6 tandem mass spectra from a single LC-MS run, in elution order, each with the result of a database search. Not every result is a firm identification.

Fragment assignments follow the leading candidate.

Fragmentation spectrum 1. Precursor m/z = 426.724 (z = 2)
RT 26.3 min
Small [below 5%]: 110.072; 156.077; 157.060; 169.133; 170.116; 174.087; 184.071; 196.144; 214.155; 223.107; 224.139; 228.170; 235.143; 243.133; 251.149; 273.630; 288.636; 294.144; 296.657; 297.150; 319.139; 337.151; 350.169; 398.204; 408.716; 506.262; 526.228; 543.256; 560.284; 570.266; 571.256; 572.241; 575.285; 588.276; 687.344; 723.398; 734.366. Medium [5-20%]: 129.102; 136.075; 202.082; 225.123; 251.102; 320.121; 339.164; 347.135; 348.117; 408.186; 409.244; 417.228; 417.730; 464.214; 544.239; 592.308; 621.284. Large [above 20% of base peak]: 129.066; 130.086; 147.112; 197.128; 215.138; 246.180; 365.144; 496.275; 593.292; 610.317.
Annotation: y1-H2O+ 129.10, y1-NH3+ 130.09, immonium Y 136.08, y1+ 147.11, internal-NS-CO 174.09, internal-NS-H2O 184.07, internal-NS 202.08, a2+ 215.14, internal-SY-CO 223.11, b2-H2O+ 225.12, y2-H2O+ 228.17, b2+ 243.13, y2+ 246.18, internal-SY 251.10, y5-H2O++ 296.66, y5-NH3++ 297.15, b3-H2O+ 339.16, internal-NSY-H2O 347.14, internal-SYV 350.17, internal-NSY 365.14, y3+ 409.24, internal-NSYV 464.21, y4+ 496.28, y5-H2O+ 592.31, y5-NH3+ 593.29, y5+ 610.32, y6+ 723.40
Sequence: Q[Deamidated]INSYVK
Probability: 0.80
Other possibilities: QINSYVK with an M+1 precursor (0.20)
Deamidation and a 13C precursor both add about 1 Da.

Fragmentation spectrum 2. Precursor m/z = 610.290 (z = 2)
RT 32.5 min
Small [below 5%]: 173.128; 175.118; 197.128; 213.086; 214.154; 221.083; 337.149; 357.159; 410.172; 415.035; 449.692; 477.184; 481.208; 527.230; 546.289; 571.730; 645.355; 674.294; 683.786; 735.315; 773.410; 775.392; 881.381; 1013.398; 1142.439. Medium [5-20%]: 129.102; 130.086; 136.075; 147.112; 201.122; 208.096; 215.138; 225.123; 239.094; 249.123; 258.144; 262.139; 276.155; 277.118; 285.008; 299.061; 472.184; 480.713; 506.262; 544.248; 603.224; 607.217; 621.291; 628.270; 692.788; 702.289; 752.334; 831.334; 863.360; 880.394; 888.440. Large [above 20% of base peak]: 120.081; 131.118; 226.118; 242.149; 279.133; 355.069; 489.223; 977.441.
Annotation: y1-H2O+ 129.10, y1-NH3+ 130.09, y1+ 147.11, a2+ 214.15, b2-NH3+ 225.12, internal-QP 226.12, b2+ 242.15, y2-H2O+ 258.14, y2+ 276.16, internal-PQM 357.16, internal-PQMD 472.18, internal-MDMV 477.18, y8-NH3++ 480.71, y8++ 489.22, y4+ 506.26, y9-H2O++ 544.25, internal-PQMDM 603.22, y5+ 621.29, internal-PQMDMV 702.29, y6+ 752.33, y7-NH3+ 863.36, y7+ 880.39, y8+ 977.44
Sequence: IQPQMDMVEK with an M+1 precursor
Probability: 0.90

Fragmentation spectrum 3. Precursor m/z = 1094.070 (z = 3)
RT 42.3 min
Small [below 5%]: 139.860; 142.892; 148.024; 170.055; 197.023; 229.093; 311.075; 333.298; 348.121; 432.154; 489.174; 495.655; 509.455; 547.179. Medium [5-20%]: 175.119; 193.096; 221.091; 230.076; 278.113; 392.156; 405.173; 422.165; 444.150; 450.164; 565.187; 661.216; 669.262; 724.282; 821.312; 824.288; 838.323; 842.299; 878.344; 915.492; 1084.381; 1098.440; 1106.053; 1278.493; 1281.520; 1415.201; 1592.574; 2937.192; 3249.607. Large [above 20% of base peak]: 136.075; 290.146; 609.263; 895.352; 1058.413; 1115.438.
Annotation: immonium Y 136.08, y1+ 175.12, internal-GY-CO 193.10, internal-GY 221.09, internal-NN 229.09, b3+ 230.08, internal-YN 278.11, y2+ 290.15, internal-YNN 392.16, y3+ 405.17, a5+ 422.17, b5-H2O+ 432.15, b5+ 450.16, b6-H2O+ 547.18, b6+ 565.19, y5+ 609.26, b8-H2O+ 661.22, y6+ 724.28, y7-NH3+ 821.31, b9-H2O+ 824.29, y7+ 838.32, b9+ 842.30, y8+ 895.35, y9+ 1058.41, y10+ 1115.44, y11+ 1278.49
Sequence: GGDGYDGGYGGFDDYGGYNNYGYGNDGFDDR with an M+1 precursor
Probability: 0.35
Other possibilities: GGDGYDGGYGGFDDYGGYN[Deamidated]NYGYGNDGFDDR (0.30); GGDGYDGGYGGFDDYGGYNN[Deamidated]YGYGNDGFDDR (0.25)

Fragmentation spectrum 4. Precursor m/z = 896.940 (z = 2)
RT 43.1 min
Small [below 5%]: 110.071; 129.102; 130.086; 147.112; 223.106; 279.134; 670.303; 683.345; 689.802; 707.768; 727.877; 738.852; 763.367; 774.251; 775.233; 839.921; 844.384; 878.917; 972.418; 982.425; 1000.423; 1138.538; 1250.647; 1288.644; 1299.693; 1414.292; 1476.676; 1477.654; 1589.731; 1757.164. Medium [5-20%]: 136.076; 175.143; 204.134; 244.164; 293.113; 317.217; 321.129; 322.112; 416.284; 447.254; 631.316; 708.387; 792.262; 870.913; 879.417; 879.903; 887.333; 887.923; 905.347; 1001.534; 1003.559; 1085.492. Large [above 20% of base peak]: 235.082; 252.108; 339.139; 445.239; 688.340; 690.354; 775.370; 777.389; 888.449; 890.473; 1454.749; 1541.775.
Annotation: immonium H 110.07, y1-H2O+ 129.10, y1-NH3+ 130.09, immonium Y 136.08, y1+ 147.11, y2+ 204.13, b2-NH3+ 235.08, b2+ 252.11, internal-YE 293.11, y3+ 317.22, b3-H2O+ 321.13, b3-NH3+ 322.11, b3+ 339.14, y4+ 416.28, b6+ 670.30, y6+ 708.39, y13++ 727.88, b13++ 738.85, y15++ 839.92, b9+ 972.42, b10+ 1085.49, y13+ 1454.75, b13+ 1476.68, y14+ 1541.78, b14+ 1589.73
Sequence: NHSPSFNSTIYEVIGK
Probability: 0.99

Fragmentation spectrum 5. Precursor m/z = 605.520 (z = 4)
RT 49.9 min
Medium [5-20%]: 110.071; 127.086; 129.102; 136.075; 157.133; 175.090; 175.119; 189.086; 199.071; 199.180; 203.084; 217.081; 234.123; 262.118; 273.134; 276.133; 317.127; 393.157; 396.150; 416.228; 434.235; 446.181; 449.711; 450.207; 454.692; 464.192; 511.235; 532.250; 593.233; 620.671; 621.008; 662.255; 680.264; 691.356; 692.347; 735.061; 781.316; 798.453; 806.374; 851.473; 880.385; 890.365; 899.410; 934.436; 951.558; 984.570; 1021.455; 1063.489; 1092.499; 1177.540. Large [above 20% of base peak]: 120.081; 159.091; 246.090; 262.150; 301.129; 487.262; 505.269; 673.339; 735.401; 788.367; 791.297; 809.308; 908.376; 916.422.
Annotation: immonium H 110.07, immonium F 120.08, immonium Y 136.08, immonium W 159.09, internal-AM-CO 175.09, y1+ 175.12, internal-ES-CO 189.09, internal-ES-H2O 199.07, internal-AM 203.08, internal-ES 217.08, y2+ 262.15, a2+ 273.13, internal-FQ 276.13, b2+ 301.13, b6-H2O++ 396.15, y4-H2O+ 416.23, y4+ 434.24, b3-H2O+ 446.18, b7++ 454.69, b3+ 464.19, y5-H2O+ 487.26, y5+ 505.27, b8++ 511.24, y9-H2O++ 532.25, b4+ 593.23, b5-H2O+ 662.26, y6-H2O+ 673.34, b5+ 680.26, y6+ 691.36, a6+ 781.32, y7-H2O+ 788.37, b6-H2O+ 791.30, y7+ 806.37, b6+ 809.31, a7+ 880.39, b7-H2O+ 890.37, b7+ 908.38, y8-H2O+ 916.42, y8+ 934.44, b8+ 1021.46, y9-H2O+ 1063.49, b9+ 1092.50
Sequence: HYYESEVLAMN[Deamidated]FQDWATASR
Probability: 0.90
Other possibilities: HYYESEVLAMNFQDWATASR with an M+1 precursor (0.05)
Deamidation and a 13C precursor both add about 1 Da.

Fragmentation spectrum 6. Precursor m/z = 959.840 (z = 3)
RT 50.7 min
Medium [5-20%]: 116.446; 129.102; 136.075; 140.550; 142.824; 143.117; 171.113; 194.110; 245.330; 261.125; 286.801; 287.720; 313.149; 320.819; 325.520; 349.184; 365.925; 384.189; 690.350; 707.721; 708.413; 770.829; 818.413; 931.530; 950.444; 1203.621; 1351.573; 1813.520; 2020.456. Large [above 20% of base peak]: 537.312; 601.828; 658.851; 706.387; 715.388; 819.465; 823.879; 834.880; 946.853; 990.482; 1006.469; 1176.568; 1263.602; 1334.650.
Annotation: internal-LG-CO 143.12, internal-LG 171.11, internal-PSQ 313.15, y3+ 349.18, internal-PSQA 384.19, b12++ 601.83, y6+ 690.35, b7+ 706.39, b15++ 715.39, y7+ 818.41, b8+ 819.47, y9+ 1006.47, y11+ 1176.57, y12+ 1263.60, y13+ 1334.65
Sequence: LPLSHSALPSQALGGIASGLGMQNLNSSR with an M+1 precursor
Probability: 0.90

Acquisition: The sample comes from Homo sapiens. Proteolysis was carried out with trypsin. Frag. method: HCD.